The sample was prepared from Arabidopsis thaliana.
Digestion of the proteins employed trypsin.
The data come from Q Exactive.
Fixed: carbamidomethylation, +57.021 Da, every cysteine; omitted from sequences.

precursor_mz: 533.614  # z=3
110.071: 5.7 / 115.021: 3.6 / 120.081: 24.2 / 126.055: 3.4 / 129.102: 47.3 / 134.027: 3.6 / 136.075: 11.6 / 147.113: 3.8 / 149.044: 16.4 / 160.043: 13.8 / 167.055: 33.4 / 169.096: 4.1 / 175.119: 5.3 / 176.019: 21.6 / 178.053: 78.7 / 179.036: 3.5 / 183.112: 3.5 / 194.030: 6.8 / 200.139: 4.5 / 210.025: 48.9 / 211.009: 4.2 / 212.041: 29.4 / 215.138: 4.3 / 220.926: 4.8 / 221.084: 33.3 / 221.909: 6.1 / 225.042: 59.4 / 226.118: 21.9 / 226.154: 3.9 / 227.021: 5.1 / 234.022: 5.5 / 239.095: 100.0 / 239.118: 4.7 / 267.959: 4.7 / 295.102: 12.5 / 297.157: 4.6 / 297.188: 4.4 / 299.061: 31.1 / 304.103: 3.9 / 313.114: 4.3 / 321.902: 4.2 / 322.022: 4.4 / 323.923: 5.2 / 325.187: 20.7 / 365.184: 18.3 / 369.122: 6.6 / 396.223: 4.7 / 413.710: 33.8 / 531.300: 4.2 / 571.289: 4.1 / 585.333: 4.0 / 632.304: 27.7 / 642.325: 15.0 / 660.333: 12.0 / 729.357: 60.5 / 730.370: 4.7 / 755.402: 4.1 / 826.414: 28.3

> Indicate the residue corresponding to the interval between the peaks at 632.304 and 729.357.
The peaks are 97.053 apart, matching proline (P) with residue mass 97.053.

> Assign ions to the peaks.
729.357: y6+
413.710: y7++
826.414: y7+
632.304: y5+
325.187: PQV internal
365.184: y6++
642.325: b6-H2O+
660.333: b6+
136.075: Y immonium
396.223: b4+
297.157: b3+
169.096: b2+
755.402: b7-H2O+

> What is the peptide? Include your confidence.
{"APQVYTIPPPKEQM": "very strong"}

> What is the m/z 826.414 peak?
What appears at m/z 826.414 is y7+, namely the last 7 residues (PPPKEQM), charge 1+.

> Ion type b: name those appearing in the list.
b2, b3, b4 and b6.

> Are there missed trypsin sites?
After K11; 1 in total.